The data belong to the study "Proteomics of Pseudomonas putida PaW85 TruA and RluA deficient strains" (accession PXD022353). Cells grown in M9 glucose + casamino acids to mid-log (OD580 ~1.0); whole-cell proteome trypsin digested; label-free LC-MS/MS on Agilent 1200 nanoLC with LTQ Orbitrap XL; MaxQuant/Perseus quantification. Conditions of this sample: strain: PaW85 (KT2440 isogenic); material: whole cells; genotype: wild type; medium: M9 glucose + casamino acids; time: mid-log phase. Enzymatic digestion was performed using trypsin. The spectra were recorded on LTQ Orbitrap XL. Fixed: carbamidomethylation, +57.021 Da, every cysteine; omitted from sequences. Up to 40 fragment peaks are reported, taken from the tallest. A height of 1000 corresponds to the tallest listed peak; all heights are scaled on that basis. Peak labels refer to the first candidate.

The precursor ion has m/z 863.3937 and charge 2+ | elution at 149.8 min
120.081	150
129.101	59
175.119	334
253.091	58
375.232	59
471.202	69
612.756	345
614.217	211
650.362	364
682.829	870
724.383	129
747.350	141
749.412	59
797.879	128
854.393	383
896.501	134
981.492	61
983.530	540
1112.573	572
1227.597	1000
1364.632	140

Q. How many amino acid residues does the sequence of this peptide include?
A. The peptide is 14 residues long.

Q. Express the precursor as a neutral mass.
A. 1724.773 Da, the result of (m/z minus 1.00728) times 2.

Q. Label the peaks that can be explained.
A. {"175.119": "y1 +R", "375.232": "y3 +SL", "650.362": "y5 +QF", "896.501": "y7 +FV", "983.530": "y8 +S", "1112.573": "y9 +E", "1227.597": "y10 +D", "1364.632": "y11 +H", "682.829": "y11^2", "747.350": "y12^2 +E", "797.879": "y13^2 +T", "614.217": "b5", "854.393": "p-H2O^2", "253.091": "int. HD", "120.081": "Imm-F"}

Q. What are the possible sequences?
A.
1) MTEHDESFVQFSLR, highly likely, 90%

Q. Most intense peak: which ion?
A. The signal at m/z 1227.597 is annotated y10: the last 10 residues (DESFVQFSLR), charge 1+.

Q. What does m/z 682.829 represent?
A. m/z: 682.829 | Ion: y11^2 | Description: the last 11 residues (HDESFVQFSLR), charge 2+

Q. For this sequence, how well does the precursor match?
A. Error -5.8 ppm vs. calculated m/z 863.3987.